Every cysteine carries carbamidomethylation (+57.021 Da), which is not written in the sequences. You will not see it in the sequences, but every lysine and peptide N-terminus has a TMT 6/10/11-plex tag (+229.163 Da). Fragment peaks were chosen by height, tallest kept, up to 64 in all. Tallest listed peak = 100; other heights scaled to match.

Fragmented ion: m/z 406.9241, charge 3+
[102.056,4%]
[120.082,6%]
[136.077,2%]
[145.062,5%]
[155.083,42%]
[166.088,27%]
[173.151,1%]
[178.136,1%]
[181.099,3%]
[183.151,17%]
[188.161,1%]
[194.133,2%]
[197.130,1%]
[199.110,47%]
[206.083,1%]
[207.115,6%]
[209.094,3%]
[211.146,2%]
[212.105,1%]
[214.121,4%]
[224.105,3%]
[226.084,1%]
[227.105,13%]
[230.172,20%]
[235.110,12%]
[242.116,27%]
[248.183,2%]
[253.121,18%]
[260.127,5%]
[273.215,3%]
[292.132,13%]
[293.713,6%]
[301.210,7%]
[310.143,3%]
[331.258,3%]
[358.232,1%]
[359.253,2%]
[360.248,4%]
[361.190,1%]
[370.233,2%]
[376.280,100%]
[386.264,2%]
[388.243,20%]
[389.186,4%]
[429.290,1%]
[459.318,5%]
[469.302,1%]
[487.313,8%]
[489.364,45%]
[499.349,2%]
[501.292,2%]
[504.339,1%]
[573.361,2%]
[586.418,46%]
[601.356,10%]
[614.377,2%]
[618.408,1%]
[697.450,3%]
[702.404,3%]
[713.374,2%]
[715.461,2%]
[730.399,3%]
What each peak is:
- imm(E), 102.056
- intact tag, 230.172
- a1, 273.215
- b1, 301.210
- y1-NH3, 359.253
- a2, 360.248
- b2-H2O, 370.233
- y1, 376.280
- b2, 388.243
- a3, 459.318
- b3-H2O, 469.302
- b3, 487.313
- y2, 489.364
- a4, 573.361
- b4, 601.356
- y3, 618.408
- a5, 702.404
- b5-NH3, 713.374
- b5, 730.399
What it could be: {"ASVNEIK": 0.99}
Mods: only the fixed ones
Calculated monoisotopic mass: 1217.7385 Da
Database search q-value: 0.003
Source protein: Methionine--tRNA ligase (metG, B8FY31)
Position in protein: 518-524
Species: Desulfitobacterium hafniense
Residues the ladder does not order: none

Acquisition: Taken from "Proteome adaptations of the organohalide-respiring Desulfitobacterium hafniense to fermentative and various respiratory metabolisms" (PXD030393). Sample: Desulfitobacterium hafniense DCB-2. Conditions of this sample: strain: DCB-2; material: cells; extract: OFF-Gel peptide fraction; fraction: 07. Protein digestion was performed with trypsin. MS instrument: Orbitrap Fusion Lumos | fragmentation: HCD.